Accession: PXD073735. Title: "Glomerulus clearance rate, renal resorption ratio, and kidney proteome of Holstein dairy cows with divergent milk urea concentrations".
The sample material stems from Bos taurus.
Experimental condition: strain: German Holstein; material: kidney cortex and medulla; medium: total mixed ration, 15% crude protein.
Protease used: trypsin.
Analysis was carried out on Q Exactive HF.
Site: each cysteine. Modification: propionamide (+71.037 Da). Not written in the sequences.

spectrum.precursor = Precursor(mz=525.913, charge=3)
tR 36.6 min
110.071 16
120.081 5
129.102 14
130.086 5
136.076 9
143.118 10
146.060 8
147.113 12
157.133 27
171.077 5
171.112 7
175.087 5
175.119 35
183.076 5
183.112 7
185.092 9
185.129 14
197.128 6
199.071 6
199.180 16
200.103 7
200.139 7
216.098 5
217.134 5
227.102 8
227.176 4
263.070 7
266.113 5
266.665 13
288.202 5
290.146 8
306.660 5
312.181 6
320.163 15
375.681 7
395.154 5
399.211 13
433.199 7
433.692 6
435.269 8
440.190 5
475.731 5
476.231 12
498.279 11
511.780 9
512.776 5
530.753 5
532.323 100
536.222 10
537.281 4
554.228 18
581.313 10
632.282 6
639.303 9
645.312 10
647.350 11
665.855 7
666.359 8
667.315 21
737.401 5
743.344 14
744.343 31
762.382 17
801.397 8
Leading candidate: TNHSNIM(ox)DDPFIR
Certainty: secure
Competing matches: none
PTMs: oxidation on M7
Chemical formula: C66H102N20O23S
From protein: COP9 signalosome complex subunit 2 (COPS2, G3X736)
Location: 339-351
Neutral mass: 1574.717 Da
Stretches of unproven order: T1-N2, H3-S4
Fragment matches:
110.071 16 "immonium H"
120.081 5 "immonium F"
129.102 14 "unknown"
130.086 5 "unknown"
136.076 9 "unknown"
143.118 10 "unknown"
146.060 8 "unknown"
147.113 12 "unknown"
157.133 27 "unknown"
171.077 5 "unknown"
171.112 7 "unknown"
175.087 5 "unknown"
175.119 35 "y1"
183.076 5 "unknown"
183.112 7 "unknown"
185.092 9 "unknown"
185.129 14 "unknown"
197.128 6 "unknown"
199.071 6 "b2-17"
199.180 16 "unknown"
200.103 7 "unknown"
200.139 7 "unknown"
216.098 5 "b2"
217.134 5 "unknown"
227.102 8 "unknown"
227.176 4 "unknown"
263.070 7 "unknown"
266.113 5 "unknown"
266.665 13 "y4(2+)"
288.202 5 "y2"
290.146 8 "unknown"
306.660 5 "unknown"
312.181 6 "unknown"
320.163 15 "unknown"
375.681 7 "unknown"
395.154 5 "unknown"
399.211 13 "unknown"
433.199 7 "unknown"
433.692 6 "unknown"
435.269 8 "y3"
440.190 5 "b4"
475.731 5 "unknown"
476.231 12 "unknown"
498.279 11 "unknown"
511.780 9 "unknown"
512.776 5 "unknown"
530.753 5 "unknown"
532.323 100 "y4"
536.222 10 "b5-18"
537.281 4 "unknown"
554.228 18 "b5"
581.313 10 "unknown"
632.282 6 "unknown"
639.303 9 "unknown"
645.312 10 "unknown"
647.350 11 "y5"
665.855 7 "unknown"
666.359 8 "unknown"
667.315 21 "b6"
737.401 5 "unknown"
743.344 14 "unknown"
744.343 31 "unknown"
762.382 17 "y6"
801.397 8 "unknown"